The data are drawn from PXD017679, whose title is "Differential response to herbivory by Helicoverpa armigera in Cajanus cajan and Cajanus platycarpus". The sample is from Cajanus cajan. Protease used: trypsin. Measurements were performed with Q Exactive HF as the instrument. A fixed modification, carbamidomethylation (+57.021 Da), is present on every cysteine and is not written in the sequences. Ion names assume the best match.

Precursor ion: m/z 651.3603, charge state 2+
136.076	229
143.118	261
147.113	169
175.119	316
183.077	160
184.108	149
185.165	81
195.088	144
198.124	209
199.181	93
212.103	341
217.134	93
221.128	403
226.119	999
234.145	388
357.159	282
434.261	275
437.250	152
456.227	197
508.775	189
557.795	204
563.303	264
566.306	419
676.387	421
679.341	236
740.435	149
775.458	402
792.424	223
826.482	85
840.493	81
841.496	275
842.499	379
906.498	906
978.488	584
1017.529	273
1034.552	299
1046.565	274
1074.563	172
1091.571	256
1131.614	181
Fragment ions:
143.118: a2
147.113: y1
198.124: internal PQ-CO
226.119: internal PQ
234.145: y2
357.159: internal PQM
434.261: y4
456.227: internal PQMV
508.775: y9-H2O^2
557.795: y10-NH3^2
563.303: y5
566.306: y10^2
676.387: y6
775.458: y7
906.498: y8
1017.529: y9-NH3
1034.552: y9
1131.614: y10
Putative peptide: GLPQMVIESISK (0.99)
Modifications: none; Calculated mass: 1300.7061 Da; Precursor error: -0.0 ppm; Protein match: Actin-related protein 4 (KK1_041863, A0A151R339); Position in protein: 340-351; Species: Cajanus cajan; Observed mass: 1300.706 Da